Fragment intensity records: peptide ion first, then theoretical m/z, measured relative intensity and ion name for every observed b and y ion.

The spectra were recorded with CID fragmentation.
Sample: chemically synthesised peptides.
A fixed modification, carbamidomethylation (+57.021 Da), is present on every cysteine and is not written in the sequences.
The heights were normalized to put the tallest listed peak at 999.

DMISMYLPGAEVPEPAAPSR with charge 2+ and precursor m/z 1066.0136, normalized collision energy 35
(359.20, 40) [y3];
(430.24, 30) [y4];
(578.23, 10) [b5];
(598.33, 90) [y6];
(639.33, 10) [y13 2+];
(695.87, 20) [y14 2+];
(741.29, 100) [b6];
(824.43, 410) [y8];
(854.38, 200) [b7];
(886.44, 10) [y17 2+];
(923.49, 120) [y9];
(951.43, 10) [b8];
(1008.45, 20) [b9];
(1052.54, 70) [y10];
(1079.49, 20) [b10];
(1123.57, 20) [y11];
(1180.60, 30) [y12];
(1208.53, 50) [b11];
(1277.65, 999) [y13];
(1307.60, 170) [b12];
(1390.73, 120) [y14];
(1533.70, 30) [b14];
(1553.80, 40) [y15];
(1701.79, 20) [b16];
(1772.82, 50) [b17]

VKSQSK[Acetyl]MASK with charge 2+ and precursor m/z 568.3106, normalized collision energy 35
(228.17, 160) [b2];
(234.14, 40) [y2];
(305.18, 30) [y3];
(315.20, 30) [b3];
(436.22, 60) [y4];
(443.26, 20) [b4];
(451.74, 10) [b8 2+];
(454.73, 20) [y8 2+];
(495.26, 30) [b9 2+];
(518.78, 360) [y9 2+];
(530.29, 20) [b5];
(606.33, 50) [y5];
(693.36, 220) [y6];
(700.40, 30) [b6];
(821.42, 160) [y7];
(831.44, 50) [b7];
(902.48, 80) [b8];
(908.45, 999) [y8];
(989.51, 80) [b9];
(1036.55, 10) [y9]

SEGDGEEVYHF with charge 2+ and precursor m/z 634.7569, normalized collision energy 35
(217.08, 280) [b2];
(274.10, 90) [b3];
(303.15, 100) [y2];
(347.66, 10) [y5 2+];
(389.13, 200) [b4];
(412.18, 30) [y6 2+];
(440.70, 30) [y7 2+];
(446.15, 50) [b5];
(466.21, 480) [y3];
(498.21, 40) [y8 2+];
(526.72, 180) [y9 2+];
(552.22, 400) [b10 2+];
(565.28, 390) [y4];
(575.19, 170) [b6];
(591.24, 220) [y10 2+];
(694.32, 440) [y5];
(704.24, 120) [b7];
(803.31, 160) [b8];
(823.36, 200) [y6];
(880.38, 480) [y7];
(966.37, 60) [b9];
(995.41, 80) [y8];
(1052.43, 999) [y9];
(1103.43, 60) [b10]

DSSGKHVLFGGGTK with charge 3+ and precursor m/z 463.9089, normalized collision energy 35
(203.07, 90) [b2];
(283.65, 50) [y6 2+];
(305.18, 10) [y3];
(306.64, 60) [b6 2+];
(340.19, 60) [y7 2+];
(347.12, 50) [b4];
(356.17, 210) [b7 2+];
(362.20, 40) [y4];
(389.73, 140) [y8 2+];
(412.72, 370) [b8 2+];
(419.22, 350) [y5];
(458.26, 50) [y9 2+];
(486.25, 70) [b9 2+];
(514.76, 10) [b10 2+];
(522.30, 20) [y10 2+];
(550.81, 110) [y11 2+];
(566.29, 999) [y6];
(594.33, 949) [y12 2+];
(612.27, 160) [b6];
(622.31, 140) [b13 2+];
(637.85, 50) [y13 2+];
(679.38, 470) [y7];
(711.34, 130) [b7];
(778.45, 50) [y8];
(824.43, 30) [b8];
(915.50, 20) [y9]

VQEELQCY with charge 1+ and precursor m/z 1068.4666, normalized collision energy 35
(342.11, 90) [y2];
(357.18, 30) [b3];
(470.17, 210) [y3];
(486.22, 70) [b4];
(583.25, 140) [y4];
(599.30, 240) [b5];
(712.30, 80) [y5];
(727.36, 659) [b6];
(841.34, 220) [y6];
(887.39, 999) [b7];
(969.40, 20) [y7]

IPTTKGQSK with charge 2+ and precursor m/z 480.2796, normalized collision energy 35
(147.11, 10) [y1];
(211.14, 40) [b2];
(234.14, 10) [y2];
(271.17, 30) [b5 2+];
(274.16, 10) [y5 2+];
(312.19, 10) [b3];
(324.69, 10) [y6 2+];
(375.21, 100) [y7 2+];
(407.23, 30) [b8 2+];
(413.24, 30) [b4];
(419.22, 60) [y4];
(423.74, 999) [y8 2+];
(541.33, 40) [b5];
(547.32, 40) [y5];
(598.36, 20) [b6];
(648.37, 70) [y6];
(726.41, 10) [b7];
(749.42, 150) [y7];
(813.45, 40) [b8];
(846.47, 70) [y8]

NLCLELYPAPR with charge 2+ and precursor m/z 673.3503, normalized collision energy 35
(228.13, 40) [b2];
(272.17, 90) [y2];
(343.21, 40) [y3];
(388.16, 120) [b3];
(440.26, 999) [y4];
(501.25, 70) [b4];
(559.79, 220) [y9 2+];
(603.32, 669) [y5];
(616.33, 20) [y10 2+];
(630.29, 170) [b5];
(716.41, 250) [y6];
(743.38, 390) [b6];
(845.45, 260) [y7];
(906.44, 569) [b7];
(958.54, 210) [y8];
(1003.49, 40) [b8];
(1074.53, 90) [b9];
(1118.57, 240) [y9]